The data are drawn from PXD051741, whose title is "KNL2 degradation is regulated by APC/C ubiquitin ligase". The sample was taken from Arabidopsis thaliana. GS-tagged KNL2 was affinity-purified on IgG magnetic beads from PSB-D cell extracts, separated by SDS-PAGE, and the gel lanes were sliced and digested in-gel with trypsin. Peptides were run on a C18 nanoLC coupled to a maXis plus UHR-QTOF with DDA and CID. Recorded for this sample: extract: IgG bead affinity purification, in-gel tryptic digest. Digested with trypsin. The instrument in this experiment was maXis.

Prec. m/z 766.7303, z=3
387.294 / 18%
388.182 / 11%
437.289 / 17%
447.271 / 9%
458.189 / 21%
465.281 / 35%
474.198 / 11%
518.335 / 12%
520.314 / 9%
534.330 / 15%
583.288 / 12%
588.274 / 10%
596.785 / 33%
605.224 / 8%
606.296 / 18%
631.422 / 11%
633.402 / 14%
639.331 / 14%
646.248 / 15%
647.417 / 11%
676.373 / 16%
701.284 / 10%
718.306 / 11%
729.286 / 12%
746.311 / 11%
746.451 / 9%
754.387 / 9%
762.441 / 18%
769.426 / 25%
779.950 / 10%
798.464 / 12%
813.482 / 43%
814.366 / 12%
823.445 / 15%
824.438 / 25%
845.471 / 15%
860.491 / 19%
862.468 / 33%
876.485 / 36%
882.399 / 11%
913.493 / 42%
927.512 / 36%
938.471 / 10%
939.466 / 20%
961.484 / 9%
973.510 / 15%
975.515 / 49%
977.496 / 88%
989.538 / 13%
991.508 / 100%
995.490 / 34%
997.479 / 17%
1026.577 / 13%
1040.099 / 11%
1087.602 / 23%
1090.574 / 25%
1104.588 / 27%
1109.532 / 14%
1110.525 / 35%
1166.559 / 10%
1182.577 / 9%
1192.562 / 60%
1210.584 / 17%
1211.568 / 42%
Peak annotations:
437.289: a4
447.271: b4-H2O
465.281: b4
798.464: b7
823.445: b14++
938.471: b16++
1090.574: y18-NH3++
1110.525: y9
Candidates, best first: {"THLLFVSRAYSELQTEFEK": "very likely, 90%"}
PTMs: none
Chemical formula: C105H160N26O32
Monoisotopic mass: 2297.1692 Da
Intensity explained: 11%
Cleavages seen: 5 of 18
Measured neutral mass: 2297.169 Da